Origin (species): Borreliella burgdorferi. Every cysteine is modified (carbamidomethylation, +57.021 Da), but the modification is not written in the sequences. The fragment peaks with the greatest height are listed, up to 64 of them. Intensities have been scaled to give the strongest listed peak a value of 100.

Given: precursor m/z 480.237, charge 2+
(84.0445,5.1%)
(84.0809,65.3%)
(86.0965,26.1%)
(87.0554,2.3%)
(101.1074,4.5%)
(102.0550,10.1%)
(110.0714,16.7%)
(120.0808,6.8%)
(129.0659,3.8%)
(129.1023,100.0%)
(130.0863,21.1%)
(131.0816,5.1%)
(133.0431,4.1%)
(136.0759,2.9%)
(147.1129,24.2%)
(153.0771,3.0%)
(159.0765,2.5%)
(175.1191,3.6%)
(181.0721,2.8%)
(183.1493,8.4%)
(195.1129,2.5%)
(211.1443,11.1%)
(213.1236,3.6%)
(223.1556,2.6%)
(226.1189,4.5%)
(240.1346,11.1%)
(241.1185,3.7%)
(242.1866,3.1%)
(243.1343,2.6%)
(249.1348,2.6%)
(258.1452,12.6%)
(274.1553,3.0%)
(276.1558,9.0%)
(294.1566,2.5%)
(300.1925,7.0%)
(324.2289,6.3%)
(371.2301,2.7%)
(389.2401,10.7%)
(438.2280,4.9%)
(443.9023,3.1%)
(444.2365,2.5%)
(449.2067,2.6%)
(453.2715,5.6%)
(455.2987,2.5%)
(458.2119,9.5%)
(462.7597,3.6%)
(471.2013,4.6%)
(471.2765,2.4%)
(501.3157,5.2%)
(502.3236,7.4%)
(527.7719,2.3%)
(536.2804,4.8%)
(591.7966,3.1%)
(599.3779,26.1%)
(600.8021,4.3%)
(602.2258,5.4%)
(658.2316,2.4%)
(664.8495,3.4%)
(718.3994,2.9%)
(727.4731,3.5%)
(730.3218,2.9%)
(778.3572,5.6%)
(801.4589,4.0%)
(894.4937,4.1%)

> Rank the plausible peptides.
{"KENIT(+79.97)FK": "almost certain, 98%"}

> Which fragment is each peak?
m/z 147.1129: y1
m/z 258.1452: b2
m/z 243.1343: b4++
m/z 129.1023: y1-H2O
m/z 130.0863: y1-NH3
m/z 240.1346: b2-H2O
m/z 241.1185: b2-NH3
m/z 101.1074: a1
m/z 84.0445: immonium E-H2O
m/z 84.0809: immonium K-NH3
m/z 86.0965: immonium L/I
m/z 87.0554: immonium N
m/z 102.0550: immonium E
m/z 120.0808: immonium F

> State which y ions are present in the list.
y1.

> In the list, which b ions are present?
b2 and b4.